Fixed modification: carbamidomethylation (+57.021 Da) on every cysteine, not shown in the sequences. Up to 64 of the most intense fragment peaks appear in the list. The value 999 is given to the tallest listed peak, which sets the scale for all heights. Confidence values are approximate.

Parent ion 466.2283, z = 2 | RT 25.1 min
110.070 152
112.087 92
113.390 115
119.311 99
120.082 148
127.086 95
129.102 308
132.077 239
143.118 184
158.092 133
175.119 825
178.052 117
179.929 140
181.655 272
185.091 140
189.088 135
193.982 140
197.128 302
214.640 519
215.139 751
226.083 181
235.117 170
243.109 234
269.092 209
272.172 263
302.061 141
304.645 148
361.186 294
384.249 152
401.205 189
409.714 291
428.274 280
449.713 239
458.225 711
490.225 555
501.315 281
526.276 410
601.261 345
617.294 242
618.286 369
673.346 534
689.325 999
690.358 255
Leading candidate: ELAQEADR
Confidence: very high, 99%
PTMs: none; Elemental formula: C37H62N12O16; Calculated monoisotopic mass: 930.4407 Da; Mass error: +1.5 ppm; Explained intensity: 35%; Bond coverage: 5 of 7; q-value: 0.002; Protein match: DNA repair protein RecN (recN, P9WHI7); Residues the ladder does not order: E1-L2, A6-D7
Ions assigned: 175.119: y1 +R, 361.186: y3 +AD, 490.225: y4 +E, 618.286: y5 +Q, 689.325: y6 +A, 158.092: y1-17, 601.261: y5-17, 215.139: a2, 112.087: R-17 immonium

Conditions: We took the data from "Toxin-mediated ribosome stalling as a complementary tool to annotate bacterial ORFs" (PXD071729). Origin (species): Mycobacterium tuberculosis H37Rv. The proteins underwent trypsin digestion. Recorded on Orbitrap Eclipse.